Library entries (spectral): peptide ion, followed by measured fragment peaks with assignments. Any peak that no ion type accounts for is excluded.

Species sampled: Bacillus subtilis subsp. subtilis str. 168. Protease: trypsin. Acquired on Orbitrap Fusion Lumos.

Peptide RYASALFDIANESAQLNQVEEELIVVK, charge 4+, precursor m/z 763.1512
228.1337	11	internal-LN
243.1338	11	internal-EL
244.0928	13	internal-NE
246.1811	12	y2
345.2496	23	y3
458.3340	16	y4
462.7327	27	b8(2+)
519.2744	46	b9(2+)
549.2780	19	b5
554.7929	18	b10(2+)
571.4183	15	y5
662.3615	47	b6
676.3356	48	b12(2+)
746.3643	19	b14-H2O(2+)
755.3708	15	b14(2+)
758.8945	17	p-NH3(4+)
809.4303	23	b7
829.5009	17	y7
924.4573	100	b8
958.5453	71	y8
971.5093	19	y17(2+)
1007.0227	12	y18(2+)
1037.5408	27	b9
1057.6139	38	y9
1108.5790	31	b10
1185.6754	13	y10
1299.7163	14	y11
1300.7101	15	y11 iso1
1412.8042	11	y12
How sure: 99%